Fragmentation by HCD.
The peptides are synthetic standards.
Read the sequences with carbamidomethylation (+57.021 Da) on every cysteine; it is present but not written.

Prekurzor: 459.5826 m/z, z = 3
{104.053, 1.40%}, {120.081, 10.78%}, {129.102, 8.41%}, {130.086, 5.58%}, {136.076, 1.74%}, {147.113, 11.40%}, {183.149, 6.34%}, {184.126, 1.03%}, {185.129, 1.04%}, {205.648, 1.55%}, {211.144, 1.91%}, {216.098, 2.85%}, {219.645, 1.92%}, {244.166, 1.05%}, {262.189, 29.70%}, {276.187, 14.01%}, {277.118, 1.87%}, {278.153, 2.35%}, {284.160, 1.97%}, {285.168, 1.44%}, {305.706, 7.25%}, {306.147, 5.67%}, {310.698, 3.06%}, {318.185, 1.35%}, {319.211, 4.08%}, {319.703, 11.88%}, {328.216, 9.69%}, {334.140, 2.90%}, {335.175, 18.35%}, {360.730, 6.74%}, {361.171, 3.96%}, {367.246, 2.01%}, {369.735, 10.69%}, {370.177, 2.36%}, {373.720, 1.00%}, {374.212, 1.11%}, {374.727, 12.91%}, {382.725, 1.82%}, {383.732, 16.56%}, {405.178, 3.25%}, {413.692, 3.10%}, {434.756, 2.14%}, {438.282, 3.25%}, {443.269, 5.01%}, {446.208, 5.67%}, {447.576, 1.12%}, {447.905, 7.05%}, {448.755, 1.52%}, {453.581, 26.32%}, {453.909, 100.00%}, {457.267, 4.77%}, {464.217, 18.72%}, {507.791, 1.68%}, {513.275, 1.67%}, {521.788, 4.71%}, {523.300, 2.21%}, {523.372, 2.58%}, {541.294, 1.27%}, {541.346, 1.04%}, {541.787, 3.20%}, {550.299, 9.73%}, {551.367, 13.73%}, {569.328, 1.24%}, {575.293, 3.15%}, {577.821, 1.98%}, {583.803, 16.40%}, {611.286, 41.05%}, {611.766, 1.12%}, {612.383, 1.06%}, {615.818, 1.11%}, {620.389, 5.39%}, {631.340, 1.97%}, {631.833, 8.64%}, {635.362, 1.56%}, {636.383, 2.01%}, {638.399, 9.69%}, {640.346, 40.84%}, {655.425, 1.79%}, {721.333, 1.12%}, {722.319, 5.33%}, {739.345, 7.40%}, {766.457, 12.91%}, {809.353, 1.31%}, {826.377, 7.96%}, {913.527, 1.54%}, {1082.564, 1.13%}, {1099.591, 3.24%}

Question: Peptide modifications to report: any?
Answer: No, nothing to report.

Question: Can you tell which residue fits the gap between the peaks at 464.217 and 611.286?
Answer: Gap 147.069: phenylalanine (F), residue mass 147.068.

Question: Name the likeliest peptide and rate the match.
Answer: PLRALSQFEGMK, 99%

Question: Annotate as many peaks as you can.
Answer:
453.909: parent-NH3 3+
611.286: y5
640.346: y11 2+
453.581: parent-H2O 3+
464.217: y4
335.175: y3
383.732: b7 2+
583.803: y10 2+
276.187: b5 2+
551.367: b5
374.727: b7-H2O 2+
766.457: b7
319.703: b6 2+
147.113: y1
120.081: immonium F
550.299: b10 2+
638.399: b6
631.833: y11-NH3 2+
129.102: y1-H2O
826.377: y7
739.345: y6
183.149: a2
306.147: y5 2+
446.208: y4-H2O
130.086: y1-NH3
620.389: b6-H2O
722.319: y6-NH3
457.267: b8 2+
521.788: b9 2+
361.171: y6-H2O 2+
405.178: y7-NH3 2+
438.282: b4
1099.591: b10
541.787: b10-NH3 2+
575.293: y10-NH3 2+
413.692: y7 2+
310.698: b6-H2O 2+
334.140: int. FEG
216.098: int. SQ
523.372: a5
370.177: y6 2+
278.153: y2
367.246: b3
631.340: y11-H2O 2+
219.645: b4 2+
211.144: b2
277.118: int. FE
513.275: b9-NH3 2+
913.527: b8
448.755: b8-NH3 2+
104.053: immonium M
809.353: y7-NH3
541.294: b10-H2O 2+
1082.564: b10-NH3
721.333: y6-H2O
615.818: b11 2+
185.129: int. AL
184.126: b3 2+